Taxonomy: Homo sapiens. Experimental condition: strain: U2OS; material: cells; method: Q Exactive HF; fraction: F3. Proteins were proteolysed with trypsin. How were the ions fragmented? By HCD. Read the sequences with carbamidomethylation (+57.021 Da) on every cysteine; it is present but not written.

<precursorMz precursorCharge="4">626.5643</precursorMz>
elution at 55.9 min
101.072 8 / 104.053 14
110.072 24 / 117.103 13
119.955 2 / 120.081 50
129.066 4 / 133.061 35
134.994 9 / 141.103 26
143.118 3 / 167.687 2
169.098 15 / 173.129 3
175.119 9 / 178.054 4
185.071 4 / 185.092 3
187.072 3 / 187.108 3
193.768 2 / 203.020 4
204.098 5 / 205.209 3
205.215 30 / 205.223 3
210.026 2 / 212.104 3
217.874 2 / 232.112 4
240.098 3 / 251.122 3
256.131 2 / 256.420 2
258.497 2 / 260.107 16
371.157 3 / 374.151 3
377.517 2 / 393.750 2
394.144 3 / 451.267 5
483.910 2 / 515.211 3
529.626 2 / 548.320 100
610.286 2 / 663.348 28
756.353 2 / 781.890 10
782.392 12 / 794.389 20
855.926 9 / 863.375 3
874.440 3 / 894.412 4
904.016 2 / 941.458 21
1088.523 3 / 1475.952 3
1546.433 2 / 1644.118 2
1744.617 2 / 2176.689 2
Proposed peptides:
* PASDGSLQHARPTPFFMDPIYR | secure
Mods: none
Calculated monoisotopic mass: 2502.2114 Da
Mass error: +6.7 ppm
Bonds covered: 12 of 21
Protein match: Histone-lysine N-methyltransferase MECOM (MECOM, Q03112)
Neutral mass: 2502.228 Da
Order not fixed by the main ion series: P1-A2, G5-S6, L7-Q8, H9-P14, I20-Y21
Annotation: 101.072 is imm(Q), 104.053 is imm(M), 110.072 is imm(H), 120.081 is imm(F), 141.103 is a2, 169.098 is b2, 175.119 is y1, 256.131 is b3, 371.157 is b4, 394.144 is int. FMD, 451.267 is y3, 515.211 is b6, 548.320 is y4, 610.286 is b7-H2O, 663.348 is y5, 756.353 is b8, 781.890 is b15^2, 782.392 is b15^2 iso1, 794.389 is y6, 874.440 is y14^2, 941.458 is y7, 1088.523 is y8